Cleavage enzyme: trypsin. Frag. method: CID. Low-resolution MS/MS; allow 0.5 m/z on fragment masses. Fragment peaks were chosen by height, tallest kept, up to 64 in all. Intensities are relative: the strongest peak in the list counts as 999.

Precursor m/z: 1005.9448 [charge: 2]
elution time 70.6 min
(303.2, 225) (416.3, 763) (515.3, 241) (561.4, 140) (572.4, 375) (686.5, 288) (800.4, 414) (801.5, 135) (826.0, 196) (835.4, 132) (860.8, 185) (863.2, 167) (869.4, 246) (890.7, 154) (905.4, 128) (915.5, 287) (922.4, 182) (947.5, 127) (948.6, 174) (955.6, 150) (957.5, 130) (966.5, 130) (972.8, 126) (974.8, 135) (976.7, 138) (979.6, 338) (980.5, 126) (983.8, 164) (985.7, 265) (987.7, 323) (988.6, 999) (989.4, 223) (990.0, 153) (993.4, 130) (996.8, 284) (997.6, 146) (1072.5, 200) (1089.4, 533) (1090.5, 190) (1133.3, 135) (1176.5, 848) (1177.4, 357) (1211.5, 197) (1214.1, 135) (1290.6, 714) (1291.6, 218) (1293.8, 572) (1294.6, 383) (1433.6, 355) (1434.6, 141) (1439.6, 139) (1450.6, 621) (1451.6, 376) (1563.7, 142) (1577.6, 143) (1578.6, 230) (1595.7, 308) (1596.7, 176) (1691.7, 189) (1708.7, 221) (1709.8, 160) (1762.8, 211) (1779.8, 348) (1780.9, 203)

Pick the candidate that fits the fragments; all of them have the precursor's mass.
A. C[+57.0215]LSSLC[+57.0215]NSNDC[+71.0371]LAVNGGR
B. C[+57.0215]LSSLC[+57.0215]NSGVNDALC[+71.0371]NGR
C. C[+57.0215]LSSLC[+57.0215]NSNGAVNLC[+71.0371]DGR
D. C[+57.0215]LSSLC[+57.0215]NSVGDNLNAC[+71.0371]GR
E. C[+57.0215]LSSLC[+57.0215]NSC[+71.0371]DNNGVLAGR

Candidate E, C[+57.0215]LSSLC[+57.0215]NSC[+71.0371]DNNGVLAGR.

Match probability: 0.90
Annotation:
  303.2 y3
  416.3 y4
  515.3 y5
  572.4 y6
  686.5 y7
  800.4 y8
  915.5 y9
  1089.4 y10
  1176.5 y11
  1290.6 y12
  1450.6 y13
  1563.7 y14
  826.0 y15^2+
  869.4 y16^2+
  561.4 b5
  835.4 b7
  922.4 b8
  1211.5 b10
  1439.6 b12
  1595.7 b14
  1708.7 b15
  1779.8 b16
  1072.5 y10-NH3
  1433.6 y13-NH3
  905.4 b8-NH3
  1577.6 b14-H2O
  1578.6 b14-NH3
  1691.7 b15-NH3
  1762.8 b16-NH3
  996.8 p-H2O^2+
  801.5 y8 isotope
  1090.5 y10 isotope
  1177.4 y11 isotope
  1291.6 y12 isotope
  1434.6 y13-NH3 isotope
  1451.6 y13 isotope
  1596.7 b14 isotope
  1709.8 b15 isotope
  1780.9 b16 isotope